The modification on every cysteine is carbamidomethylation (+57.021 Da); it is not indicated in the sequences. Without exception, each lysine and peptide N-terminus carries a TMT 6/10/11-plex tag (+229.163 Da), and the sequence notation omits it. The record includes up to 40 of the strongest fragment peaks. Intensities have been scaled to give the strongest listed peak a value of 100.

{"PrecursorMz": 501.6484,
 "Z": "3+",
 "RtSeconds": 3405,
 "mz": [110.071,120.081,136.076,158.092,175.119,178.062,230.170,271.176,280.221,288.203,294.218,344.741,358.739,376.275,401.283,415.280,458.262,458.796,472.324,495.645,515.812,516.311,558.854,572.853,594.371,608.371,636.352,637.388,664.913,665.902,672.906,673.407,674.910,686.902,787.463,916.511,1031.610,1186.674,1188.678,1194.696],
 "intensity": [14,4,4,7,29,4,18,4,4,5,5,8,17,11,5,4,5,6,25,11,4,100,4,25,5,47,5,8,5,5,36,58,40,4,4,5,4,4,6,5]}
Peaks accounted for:
mz,ion
158.092,y1-NH3
175.119,y1
230.170,tag ion
271.176,y2-NH3
288.203,y2
294.218,b1++
358.739,b2++
415.280,b3++
458.796,b4++
472.324,y4
495.645,precursor-H2O+++
516.311,b5++
572.853,b6++
608.371,b7++
664.913,b8++
787.463,y7
916.511,y8
1031.610,b5
Sequences that fit:
#1 KELSDIALR (confidence 99%)
Modified residues: only the fixed ones | Theoretical neutral mass: 1501.9234 Da | Mass error: -0.0 ppm | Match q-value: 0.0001 | Protein: Fructose-bisphosphate aldolase (ALDOC, A0ABI7ZFD5) | Precursor neutral mass: 1501.923 Da

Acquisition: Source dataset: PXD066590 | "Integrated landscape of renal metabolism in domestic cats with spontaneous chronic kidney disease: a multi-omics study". Material from Felis catus was analysed. Peptides were produced with trypsin as the protease. The instrument in this experiment was Orbitrap Fusion Lumos.